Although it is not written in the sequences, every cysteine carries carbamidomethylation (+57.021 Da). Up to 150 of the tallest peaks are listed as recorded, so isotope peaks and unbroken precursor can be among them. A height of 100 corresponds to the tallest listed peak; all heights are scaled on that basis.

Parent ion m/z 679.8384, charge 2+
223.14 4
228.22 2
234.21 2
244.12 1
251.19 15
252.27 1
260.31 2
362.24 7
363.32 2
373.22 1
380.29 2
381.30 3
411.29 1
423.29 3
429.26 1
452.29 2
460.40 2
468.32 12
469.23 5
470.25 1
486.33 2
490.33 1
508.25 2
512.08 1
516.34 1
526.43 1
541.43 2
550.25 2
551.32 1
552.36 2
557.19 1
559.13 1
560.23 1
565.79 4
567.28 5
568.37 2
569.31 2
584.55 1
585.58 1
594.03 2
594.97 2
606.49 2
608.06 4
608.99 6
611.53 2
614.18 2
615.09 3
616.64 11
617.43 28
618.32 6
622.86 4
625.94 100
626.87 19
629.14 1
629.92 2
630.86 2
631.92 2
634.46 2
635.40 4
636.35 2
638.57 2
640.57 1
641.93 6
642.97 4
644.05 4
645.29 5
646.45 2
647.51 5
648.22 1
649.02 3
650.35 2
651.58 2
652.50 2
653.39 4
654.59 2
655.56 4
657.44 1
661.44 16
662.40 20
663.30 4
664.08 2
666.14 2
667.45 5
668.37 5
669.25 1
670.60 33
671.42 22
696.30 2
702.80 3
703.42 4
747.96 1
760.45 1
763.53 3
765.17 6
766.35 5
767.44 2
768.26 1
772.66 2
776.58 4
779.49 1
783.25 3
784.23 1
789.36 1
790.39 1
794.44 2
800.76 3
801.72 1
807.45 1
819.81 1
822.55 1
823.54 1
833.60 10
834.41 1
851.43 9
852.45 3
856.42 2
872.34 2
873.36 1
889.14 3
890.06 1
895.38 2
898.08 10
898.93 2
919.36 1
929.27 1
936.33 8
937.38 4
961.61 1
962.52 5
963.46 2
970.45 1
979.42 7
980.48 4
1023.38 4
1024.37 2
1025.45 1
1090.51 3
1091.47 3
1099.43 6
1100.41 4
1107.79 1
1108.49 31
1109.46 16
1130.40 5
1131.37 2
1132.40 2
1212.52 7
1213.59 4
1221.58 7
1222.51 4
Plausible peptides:
1. HLEQGNQEYLK - 99%
Mods: none; Molecular formula: C59H91N17O20; Precursor error: -0.3 ppm; Bond coverage: 9 of 10; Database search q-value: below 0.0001; Order not shown by the fragments: N6-Q7
Matched peaks:
223.14,a2
251.19,b2
362.24,b3-H2O
363.32,b3-H2O 13C
423.29,y3
508.25,b4
552.36,y4
662.40,y5-H2O or b6-NH3
670.60,prec-H2O++
794.44,y6
851.43,y7
852.45,y7 13C
936.33,b8
937.38,b8 13C
962.52,y8-NH3
963.46,y8-NH3 13C
979.42,y8
980.48,y8 13C
1090.51,y9-H2O
1099.43,b9
1100.41,b9 13C
1108.49,y9
1109.46,y9 13C
1212.52,b10
1213.59,b10 13C
1221.58,y10
1222.51,y10 13C

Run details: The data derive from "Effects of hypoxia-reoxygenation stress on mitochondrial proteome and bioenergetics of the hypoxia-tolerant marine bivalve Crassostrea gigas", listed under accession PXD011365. The sample was obtained from Magallana gigas. Sample conditions: material: gill mitochondria; extract: phosphoprotein-enriched mitochondrial proteins. Digestion was done with trypsin. Fragment masses are of low resolution, good to about 0.5 m/z.